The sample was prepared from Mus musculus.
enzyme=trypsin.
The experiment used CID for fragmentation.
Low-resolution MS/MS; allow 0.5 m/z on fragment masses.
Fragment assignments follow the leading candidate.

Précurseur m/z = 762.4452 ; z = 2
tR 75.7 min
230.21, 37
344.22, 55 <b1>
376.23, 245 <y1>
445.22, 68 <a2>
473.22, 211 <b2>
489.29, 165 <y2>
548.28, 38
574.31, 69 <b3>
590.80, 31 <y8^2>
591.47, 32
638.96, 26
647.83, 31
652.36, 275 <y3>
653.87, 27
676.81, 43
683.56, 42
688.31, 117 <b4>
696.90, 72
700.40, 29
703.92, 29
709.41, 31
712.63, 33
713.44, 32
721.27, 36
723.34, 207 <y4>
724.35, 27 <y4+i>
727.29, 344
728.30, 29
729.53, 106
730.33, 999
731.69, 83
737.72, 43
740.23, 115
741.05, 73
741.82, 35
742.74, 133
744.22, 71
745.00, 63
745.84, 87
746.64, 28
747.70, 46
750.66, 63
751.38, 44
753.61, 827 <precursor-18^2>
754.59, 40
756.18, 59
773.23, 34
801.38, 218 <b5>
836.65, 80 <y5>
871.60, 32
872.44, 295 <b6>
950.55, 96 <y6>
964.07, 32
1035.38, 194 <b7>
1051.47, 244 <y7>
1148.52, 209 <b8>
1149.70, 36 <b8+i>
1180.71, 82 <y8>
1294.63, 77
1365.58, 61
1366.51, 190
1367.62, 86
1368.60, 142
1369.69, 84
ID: [TMT6plex]-NETNLAYLK[TMT6plex]
Certainty: high
Molecular formula: C63[13C]8H116N14[15N]2O20; Calculated monoisotopic mass: 1522.8761 Da; Intensity explained: 50%; Backbone bonds with an ion: 8 of 8; Protein match: Neuronal tyrosine-phophorylated phosphoinositide 3-kinase adaptor 2 (Nyap2, A0A0R4J1X0); Organism: Mus musculus; Precursor neutral mass: 1522.876 Da